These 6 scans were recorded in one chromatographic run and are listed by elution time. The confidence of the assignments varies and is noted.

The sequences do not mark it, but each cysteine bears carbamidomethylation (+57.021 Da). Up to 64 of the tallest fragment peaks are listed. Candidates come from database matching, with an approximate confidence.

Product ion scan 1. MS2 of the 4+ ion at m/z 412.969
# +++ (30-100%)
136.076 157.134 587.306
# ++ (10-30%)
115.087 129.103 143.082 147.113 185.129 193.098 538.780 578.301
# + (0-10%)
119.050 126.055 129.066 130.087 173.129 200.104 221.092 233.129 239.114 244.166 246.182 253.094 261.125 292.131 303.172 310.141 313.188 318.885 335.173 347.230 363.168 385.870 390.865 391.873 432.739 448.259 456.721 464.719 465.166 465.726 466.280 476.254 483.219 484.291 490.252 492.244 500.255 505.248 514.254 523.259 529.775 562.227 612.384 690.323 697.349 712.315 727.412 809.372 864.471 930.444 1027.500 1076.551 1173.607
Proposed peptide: LAAGYPPDHDKHTVK, very strong
Explained peaks: 147.113 = y1; 246.182 = y2; 347.230 = y3; 484.291 = y4; 612.384 = y5; 727.412 = y6; 864.471 = y7; 432.739 = y7^2; 490.252 = y8^2; 1076.551 = y9; 538.780 = y9^2; 1173.607 = y10; 587.306 = y10^2; 391.873 = y10^3; 697.349 = y12^2; 185.129 = b2; 313.188 = b4; 476.254 = b5; 129.103 = y1-H2O; 130.087 = y1-NH3; 466.280 = y4-H2O; 529.775 = y9-H2O^2; 578.301 = y10-H2O^2; 157.134 = a2; 448.259 = a5; 115.087 = int AA-CO; 129.066 = int AG; 143.082 = int AA; 193.098 = int GY-CO; 200.104 = int AAG; 221.092 = int GY; 233.129 = int YP-CO; 239.114 = int HT; 253.094 = int DH; 261.125 = int YP; 292.131 = int AGY; 310.141 = int PPD; 363.168 = int AAGY; 562.227 = int PPDHD; 690.323 = int PPDHDK; 136.076 = imm. Y

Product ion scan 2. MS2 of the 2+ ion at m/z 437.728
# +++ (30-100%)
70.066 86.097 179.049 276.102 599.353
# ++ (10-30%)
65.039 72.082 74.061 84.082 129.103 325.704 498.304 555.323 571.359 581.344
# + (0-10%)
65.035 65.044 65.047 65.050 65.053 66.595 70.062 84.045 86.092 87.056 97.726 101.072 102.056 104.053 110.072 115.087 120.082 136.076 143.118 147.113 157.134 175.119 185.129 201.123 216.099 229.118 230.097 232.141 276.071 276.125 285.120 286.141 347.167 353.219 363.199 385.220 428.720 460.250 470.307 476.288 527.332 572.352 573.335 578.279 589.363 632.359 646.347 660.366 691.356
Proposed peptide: QM(ox)TTHLK, moderate
Explained peaks: 147.113 = y1; 498.304 = y4; 599.353 = y5; 276.102 = b2; 129.103 = y1-H2O; 581.344 = y5-H2O; 101.072 = a1; 428.720 = precursor-H2O^2; 74.061 = imm. T; 84.045 = imm. Q-NH3; 84.082 = imm. K-NH3; 86.097 = imm. L/I; 104.053 = imm. M; 110.072 = imm. H

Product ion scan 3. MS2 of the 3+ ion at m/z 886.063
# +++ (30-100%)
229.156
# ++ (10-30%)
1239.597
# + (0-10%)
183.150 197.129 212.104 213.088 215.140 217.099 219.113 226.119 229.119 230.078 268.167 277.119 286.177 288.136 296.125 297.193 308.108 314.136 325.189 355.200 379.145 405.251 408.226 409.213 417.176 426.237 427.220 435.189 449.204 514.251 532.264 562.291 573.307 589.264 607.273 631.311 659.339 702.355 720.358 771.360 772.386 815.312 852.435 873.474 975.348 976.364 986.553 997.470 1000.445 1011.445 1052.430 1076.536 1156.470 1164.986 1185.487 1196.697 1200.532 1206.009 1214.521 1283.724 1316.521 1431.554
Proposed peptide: FCAPSDHCPIMDKDWENPAGVPI, strong
Explained peaks: 229.156 = y2; 308.108 = b2; 379.145 = b3; 815.312 = b7; 975.348 = b8; 1185.487 = b10; 1316.521 = b11; 1431.554 = b12; 1052.430 = b17^2; 1164.986 = b20^2; 1214.521 = b21^2; 1156.470 = b20-NH3^2; 1206.009 = b21-NH3^2; 197.129 = int VP; 212.104 = int NP; 226.119 = int PAG; 325.189 = int PAGV

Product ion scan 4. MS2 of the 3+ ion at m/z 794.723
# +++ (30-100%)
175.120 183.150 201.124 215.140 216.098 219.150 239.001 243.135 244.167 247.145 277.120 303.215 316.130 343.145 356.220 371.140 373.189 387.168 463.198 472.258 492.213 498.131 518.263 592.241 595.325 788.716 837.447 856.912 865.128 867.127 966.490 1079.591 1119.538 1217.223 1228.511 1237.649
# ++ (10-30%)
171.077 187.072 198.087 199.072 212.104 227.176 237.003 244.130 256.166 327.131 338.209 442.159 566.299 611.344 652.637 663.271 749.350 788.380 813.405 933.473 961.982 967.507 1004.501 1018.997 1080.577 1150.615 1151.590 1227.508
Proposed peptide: QSEGGPLSSDWSALEELYEKR selected as M+1, very strong
Explained peaks: 175.120 = y1; 303.215 = y2; 595.325 = y4; 837.447 = y6; 966.490 = y7; 1079.591 = y8; 1150.615 = y9; 1237.649 = y10; 813.405 = y13^2; 856.912 = y14^2; 961.982 = y16^2; 1018.997 = y18^2; 216.098 = b2; 198.087 = b2-H2O; 199.072 = b2-NH3; 327.131 = b3-H2O; 442.159 = b5-NH3; 788.380 = precursor-H2O^3; 788.716 = precursor-NH3^3; 212.104 = int GGP

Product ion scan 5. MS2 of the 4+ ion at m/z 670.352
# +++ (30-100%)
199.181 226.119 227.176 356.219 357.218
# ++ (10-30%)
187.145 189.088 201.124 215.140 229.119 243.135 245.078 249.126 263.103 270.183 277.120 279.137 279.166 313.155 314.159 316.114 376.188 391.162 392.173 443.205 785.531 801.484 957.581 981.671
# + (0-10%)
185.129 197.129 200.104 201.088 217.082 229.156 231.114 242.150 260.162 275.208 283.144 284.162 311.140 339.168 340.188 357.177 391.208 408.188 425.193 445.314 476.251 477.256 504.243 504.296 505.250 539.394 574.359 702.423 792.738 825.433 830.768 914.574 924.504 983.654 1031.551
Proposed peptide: STLDEAVDSLCKDESLLVQEVAKK selected as M+1, strong
Explained peaks: 275.208 = y2; 445.314 = y4; 574.359 = y5; 702.423 = y6; 801.484 = y7; 914.574 = y8; 792.738 = y21^3; 189.088 = b2; 279.166 = y5-NH3^2; 284.162 = b3-H2O

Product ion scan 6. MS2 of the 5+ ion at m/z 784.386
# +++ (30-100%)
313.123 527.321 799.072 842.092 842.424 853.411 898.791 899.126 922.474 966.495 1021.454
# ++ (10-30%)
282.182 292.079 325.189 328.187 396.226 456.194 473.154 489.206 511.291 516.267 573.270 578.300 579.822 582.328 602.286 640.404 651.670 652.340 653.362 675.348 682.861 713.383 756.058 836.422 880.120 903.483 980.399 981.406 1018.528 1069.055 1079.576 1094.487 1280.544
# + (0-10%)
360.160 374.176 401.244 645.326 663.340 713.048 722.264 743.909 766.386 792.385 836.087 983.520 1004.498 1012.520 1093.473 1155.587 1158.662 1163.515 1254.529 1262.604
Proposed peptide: VSLTDFENDMAGIEEELAGMRPVSAVHDTLKEQER selected as M+1, very strong
Explained peaks: 903.483 = y7; 1018.528 = y8; 1155.587 = y9; 578.300 = y9^2; 651.670 = y17^3; 1012.520 = y18^2; 675.348 = y18^3; 1069.055 = y19^2; 713.048 = y19^3; 756.058 = y20^3; 799.072 = y21^3; 1262.604 = y22^2; 842.092 = y22^3; 898.791 = y24^3; 922.474 = y25^3; 1004.498 = y27^3; 401.244 = b4; 516.267 = b5; 663.340 = b6; 792.385 = b7; 1021.454 = b9; 1280.544 = b12; 282.182 = b3-H2O; 645.326 = b6-H2O; 713.383 = y19^3 iso1; 842.424 = y22^3 iso1; 899.126 = y24^3 iso1

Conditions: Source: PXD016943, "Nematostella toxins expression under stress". The sample was obtained from Nematostella vectensis. The study asks how abiotic stress affects venom (toxin) production in the sea anemone Nematostella vectensis from populations along a latitudinal cline. For proteomics, female polyps from a Massachusetts and a North Carolina population were exposed to a combined stress (heat, salinity, UV) or kept at control conditions, and their proteomes were compared by label-free quantification, with control and stress samples run in pairs and technical triplicates. The sample: material: whole polyps (3 females pooled); strain: North Carolina population; treatment: control (20 °C, normal conditions). The digest was prepared with trypsin. Tandem mass spectra were obtained on Q Exactive by means of HCD fragmentation.